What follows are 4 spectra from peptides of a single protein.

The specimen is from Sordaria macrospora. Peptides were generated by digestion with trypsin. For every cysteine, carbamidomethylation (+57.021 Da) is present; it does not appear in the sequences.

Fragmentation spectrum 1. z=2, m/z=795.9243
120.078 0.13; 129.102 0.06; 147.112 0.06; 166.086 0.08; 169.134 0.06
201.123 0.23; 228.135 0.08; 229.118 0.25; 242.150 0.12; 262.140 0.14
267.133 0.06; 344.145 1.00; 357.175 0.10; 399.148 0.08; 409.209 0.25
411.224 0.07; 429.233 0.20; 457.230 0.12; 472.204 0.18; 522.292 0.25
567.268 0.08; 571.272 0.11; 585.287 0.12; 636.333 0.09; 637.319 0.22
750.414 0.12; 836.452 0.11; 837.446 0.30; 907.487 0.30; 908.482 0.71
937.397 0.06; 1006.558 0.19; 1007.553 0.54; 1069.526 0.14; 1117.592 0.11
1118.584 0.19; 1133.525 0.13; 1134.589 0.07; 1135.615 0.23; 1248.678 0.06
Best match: IDDLQVASLNLFDK (confidence 99%)
Labelled peaks:
ion	m/z
y_1	147.112
y_2	262.140
y_3	409.209
y_4	522.292
y_5	636.333
y_7	836.452
y_8	907.487
y_9	1006.558
b_2	229.118
b_3	344.145
b_4	457.230
b_5	585.287
y_1-18	129.102
y_10-17	1117.592
a_2	201.123
a_4	429.233
internal QV	228.135
internal LQ	242.150
internal DLQ	357.175
internal DDLQ	472.204

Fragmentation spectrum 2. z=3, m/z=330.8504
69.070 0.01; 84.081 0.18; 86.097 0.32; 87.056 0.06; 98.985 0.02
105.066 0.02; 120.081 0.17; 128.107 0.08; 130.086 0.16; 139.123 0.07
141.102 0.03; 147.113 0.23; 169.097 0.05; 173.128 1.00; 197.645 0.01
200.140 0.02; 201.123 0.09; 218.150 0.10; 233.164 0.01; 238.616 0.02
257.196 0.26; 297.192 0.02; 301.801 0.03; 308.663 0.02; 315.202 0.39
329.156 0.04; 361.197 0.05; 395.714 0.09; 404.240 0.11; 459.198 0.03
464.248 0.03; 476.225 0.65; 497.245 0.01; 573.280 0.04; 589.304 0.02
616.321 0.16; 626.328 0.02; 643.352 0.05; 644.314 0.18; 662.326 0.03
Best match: SIFGRDPAK (confidence 99%)
Labelled peaks:
ion	m/z
y_1	147.113
y_2	218.150
y_3	315.202
y_6	643.352
y_7^2+	395.714
b_2	201.123
y_1-17	130.086
y_2-18	200.140
y_3-18	297.192
y_6-17	626.328
a_2	173.128
internal PA-28	141.102
internal PA	169.097
internal GRD	329.156
internal FGR	361.197
internal FGRD	476.225
K-17 immonium	84.081
L/I immonium	86.097
F immonium	120.081

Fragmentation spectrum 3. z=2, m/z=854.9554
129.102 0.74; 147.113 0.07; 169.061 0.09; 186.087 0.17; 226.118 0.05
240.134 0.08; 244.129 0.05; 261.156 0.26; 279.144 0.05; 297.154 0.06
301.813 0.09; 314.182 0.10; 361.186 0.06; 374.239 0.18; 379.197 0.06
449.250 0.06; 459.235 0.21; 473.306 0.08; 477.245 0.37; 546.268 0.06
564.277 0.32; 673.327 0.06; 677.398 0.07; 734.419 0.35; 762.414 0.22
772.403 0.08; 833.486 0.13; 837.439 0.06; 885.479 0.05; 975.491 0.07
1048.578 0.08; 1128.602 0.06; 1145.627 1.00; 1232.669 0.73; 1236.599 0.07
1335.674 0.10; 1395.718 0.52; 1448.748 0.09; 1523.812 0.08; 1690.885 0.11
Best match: GQKYSPSQVGGFVLNK (confidence 99%)
Labelled peaks:
ion	m/z
y_1	147.113
y_2	261.156
y_3	374.239
y_4	473.306
y_6	677.398
y_7	734.419
y_8	833.486
y_10	1048.578
y_11	1145.627
y_12	1232.669
y_13	1395.718
y_14	1523.812
y_14^2+	762.414
b_2	186.087
b_3	314.182
b_4	477.245
b_5	564.277
b_9	975.491
b_12	1236.599
b_13	1335.674
b_14	1448.748
y_1-18	129.102
y_2-17	244.129
y_11-17	1128.602
b_2-17	169.061
b_3-17	297.154
b_4-18	459.235
b_5-18	546.268
a_4	449.250
internal VGGF	361.186
internal KYS	379.197

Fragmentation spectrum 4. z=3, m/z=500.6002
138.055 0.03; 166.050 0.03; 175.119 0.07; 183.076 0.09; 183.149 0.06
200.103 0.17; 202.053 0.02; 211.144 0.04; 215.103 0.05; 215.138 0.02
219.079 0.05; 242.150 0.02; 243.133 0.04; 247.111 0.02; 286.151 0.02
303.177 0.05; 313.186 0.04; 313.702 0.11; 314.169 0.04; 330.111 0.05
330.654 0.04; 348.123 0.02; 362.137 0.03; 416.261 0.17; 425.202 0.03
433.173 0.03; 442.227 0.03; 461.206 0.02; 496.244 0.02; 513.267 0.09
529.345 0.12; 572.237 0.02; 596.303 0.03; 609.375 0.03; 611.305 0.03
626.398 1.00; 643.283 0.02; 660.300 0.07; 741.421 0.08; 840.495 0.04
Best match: AQLEAM[+15.9949]VDPLIQR (confidence 99%)
Labelled peaks:
ion	m/z
y_1	175.119
y_2	303.177
y_3	416.261
y_4	529.345
y_5	626.398
y_5^2+	313.702
y_6	741.421
y_7	840.495
b_2	200.103
b_3	313.186
b_4	442.227
b_5	513.267
b_6	660.300
y_2-17	286.151
y_5-17	609.375
b_2-17	183.076
b_4-17	425.202
b_5-17	496.244
b_6-64	596.303
internal PL-28	183.149
internal PL	211.144
internal VD	215.103
internal LE-28	215.138
internal AM[+15.9949]	219.079
internal QL	242.150
internal LE	243.133
internal M[+15.9949]V	247.111
internal LEA	314.169
internal EAM[+15.9949]-18	330.111
internal EAM[+15.9949]	348.123
internal M[+15.9949]VD	362.137
internal AM[+15.9949]VD	433.173
internal LEAM[+15.9949]	461.206

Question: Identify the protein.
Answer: Iron-sulfur cluster biogenesis chaperone, mitochondrial (SMACR_03781, A0A8S8ZHR6).

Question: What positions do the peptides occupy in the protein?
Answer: GQKYSPSQVGGFVLNK (150-165), AQLEAMVDPLIQR (341-353), SIFGRDPAK (393-401), IDDLQVASLNLFDK (633-646).

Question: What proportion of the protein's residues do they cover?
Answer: 52 of the 669 residues, or 8%.